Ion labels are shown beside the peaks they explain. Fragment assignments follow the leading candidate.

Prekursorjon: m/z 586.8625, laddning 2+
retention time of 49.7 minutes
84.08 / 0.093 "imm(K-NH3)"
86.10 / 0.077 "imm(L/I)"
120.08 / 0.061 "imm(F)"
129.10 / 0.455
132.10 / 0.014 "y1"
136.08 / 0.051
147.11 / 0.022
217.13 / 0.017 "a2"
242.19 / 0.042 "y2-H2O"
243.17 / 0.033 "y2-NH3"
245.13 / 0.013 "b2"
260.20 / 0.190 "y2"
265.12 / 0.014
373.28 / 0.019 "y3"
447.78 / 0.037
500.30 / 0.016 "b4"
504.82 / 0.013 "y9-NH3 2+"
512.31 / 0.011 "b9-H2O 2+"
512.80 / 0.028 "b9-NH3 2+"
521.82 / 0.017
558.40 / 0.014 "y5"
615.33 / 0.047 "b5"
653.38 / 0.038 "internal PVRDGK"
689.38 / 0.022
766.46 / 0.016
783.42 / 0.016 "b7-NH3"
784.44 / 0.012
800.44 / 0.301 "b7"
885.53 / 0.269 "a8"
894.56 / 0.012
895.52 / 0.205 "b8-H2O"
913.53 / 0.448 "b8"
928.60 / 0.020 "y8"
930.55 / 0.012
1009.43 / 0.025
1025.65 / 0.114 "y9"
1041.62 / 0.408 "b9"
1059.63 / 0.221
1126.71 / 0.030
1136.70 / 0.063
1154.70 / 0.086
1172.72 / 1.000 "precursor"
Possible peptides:
* FPVRDGKIKL, 0.99
Mods: none | Monoisotopic mass: 1171.7077 Da | Mass error: +2.3 ppm | Share of listed intensity explained: 76% | From protein: Lysine-specific demethylase 5B (KDM5B, Q9UGL1) | Location: 438-447 | Stretches of unproven order: V3-R4, G6-K7

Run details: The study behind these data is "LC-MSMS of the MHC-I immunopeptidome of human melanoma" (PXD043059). The biological source of the sample is Homo sapiens. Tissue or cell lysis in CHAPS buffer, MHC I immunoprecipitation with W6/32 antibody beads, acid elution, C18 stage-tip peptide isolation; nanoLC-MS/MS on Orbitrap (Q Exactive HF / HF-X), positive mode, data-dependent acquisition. Experimental condition: extract: MHC class I immunoprecipitated peptides. No digest: the peptides were measured without adding a protease.